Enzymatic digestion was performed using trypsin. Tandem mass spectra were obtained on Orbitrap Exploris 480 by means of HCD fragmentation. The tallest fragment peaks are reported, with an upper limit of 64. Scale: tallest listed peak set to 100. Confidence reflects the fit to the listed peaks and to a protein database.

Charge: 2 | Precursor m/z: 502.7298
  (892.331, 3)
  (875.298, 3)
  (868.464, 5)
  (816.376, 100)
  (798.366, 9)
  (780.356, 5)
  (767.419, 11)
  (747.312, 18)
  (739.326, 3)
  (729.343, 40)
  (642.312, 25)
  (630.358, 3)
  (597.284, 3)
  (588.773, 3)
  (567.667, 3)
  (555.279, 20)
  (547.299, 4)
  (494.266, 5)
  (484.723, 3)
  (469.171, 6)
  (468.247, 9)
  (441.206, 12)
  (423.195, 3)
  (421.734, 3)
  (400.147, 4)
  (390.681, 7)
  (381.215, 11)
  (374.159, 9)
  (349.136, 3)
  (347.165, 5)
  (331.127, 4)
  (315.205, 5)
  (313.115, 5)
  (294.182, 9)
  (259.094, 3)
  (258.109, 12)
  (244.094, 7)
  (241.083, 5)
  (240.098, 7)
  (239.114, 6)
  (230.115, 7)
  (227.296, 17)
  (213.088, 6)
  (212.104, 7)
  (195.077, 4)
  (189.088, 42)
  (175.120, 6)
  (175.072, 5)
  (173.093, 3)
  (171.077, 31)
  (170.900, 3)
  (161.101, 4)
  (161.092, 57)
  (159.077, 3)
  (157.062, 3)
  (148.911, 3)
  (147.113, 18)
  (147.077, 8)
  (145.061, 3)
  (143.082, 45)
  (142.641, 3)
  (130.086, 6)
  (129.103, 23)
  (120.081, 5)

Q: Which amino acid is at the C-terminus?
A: K, lysine.

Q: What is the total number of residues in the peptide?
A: A total of 10 residues.

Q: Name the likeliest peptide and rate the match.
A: STSSSSSSFK
Estimated probability: 99%

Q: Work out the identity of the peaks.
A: F immonium = 120.081 | y1-H2O = 129.103 | y1-NH3 = 130.086 | int(SS-CO) = 147.077 | y1 = 147.113 | int(SS-H2O) = 157.062 | a2 = 161.092 | b2-H2O = 171.077 | int(SS) = 175.072 | b2 = 189.088 | b3-H2O = 258.109 | y2 = 294.182 | int(SSSS) = 349.136 | y3 = 381.215 | y4 = 468.247 | y5 = 555.279 | y6 = 642.312 | y7 = 729.343 | y8-H2O = 798.366 | y8 = 816.376

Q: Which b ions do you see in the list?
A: b2.

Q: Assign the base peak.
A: The ion y8 gives the peak at m/z 816.376; it corresponds to the last 8 residues (SSSSSSFK), charge 1+.

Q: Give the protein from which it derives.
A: Reticulon-like protein B4 (RTNLB4, Q9FFS0), residues 37 to 46; the same sequence is also encoded elsewhere (other genes: 1).

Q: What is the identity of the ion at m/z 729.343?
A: The identity of the m/z 729.343 peak is y7: the last 7 residues (SSSSSFK), charge 1+.